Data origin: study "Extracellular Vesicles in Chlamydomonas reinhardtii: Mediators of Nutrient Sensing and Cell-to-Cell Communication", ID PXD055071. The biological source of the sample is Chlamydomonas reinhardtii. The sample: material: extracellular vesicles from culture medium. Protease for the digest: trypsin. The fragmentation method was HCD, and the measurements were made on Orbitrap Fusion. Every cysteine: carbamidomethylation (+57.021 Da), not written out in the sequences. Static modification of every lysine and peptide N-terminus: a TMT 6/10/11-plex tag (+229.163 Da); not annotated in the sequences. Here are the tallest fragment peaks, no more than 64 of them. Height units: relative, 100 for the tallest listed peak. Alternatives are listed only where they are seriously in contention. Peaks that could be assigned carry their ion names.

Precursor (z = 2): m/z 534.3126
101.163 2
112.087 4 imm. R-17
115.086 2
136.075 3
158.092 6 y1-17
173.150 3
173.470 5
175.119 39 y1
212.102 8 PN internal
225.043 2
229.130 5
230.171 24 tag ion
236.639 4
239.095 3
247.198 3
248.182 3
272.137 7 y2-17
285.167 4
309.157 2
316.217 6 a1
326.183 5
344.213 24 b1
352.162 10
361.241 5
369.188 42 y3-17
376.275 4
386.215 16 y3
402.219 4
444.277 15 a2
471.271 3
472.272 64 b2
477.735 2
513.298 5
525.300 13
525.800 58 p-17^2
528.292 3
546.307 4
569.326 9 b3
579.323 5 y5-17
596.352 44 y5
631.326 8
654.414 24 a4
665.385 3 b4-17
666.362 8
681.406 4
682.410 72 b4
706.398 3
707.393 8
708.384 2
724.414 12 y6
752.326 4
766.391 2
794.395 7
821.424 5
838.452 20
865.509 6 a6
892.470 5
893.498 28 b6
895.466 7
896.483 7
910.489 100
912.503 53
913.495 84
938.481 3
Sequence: NQPLPNR
Match probability: 0.98
Elemental formula: C43[13C]4H79N14[15N]O13; Calculated mass: 1066.6086 Da; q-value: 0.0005; Order not shown by the fragments: P5-N6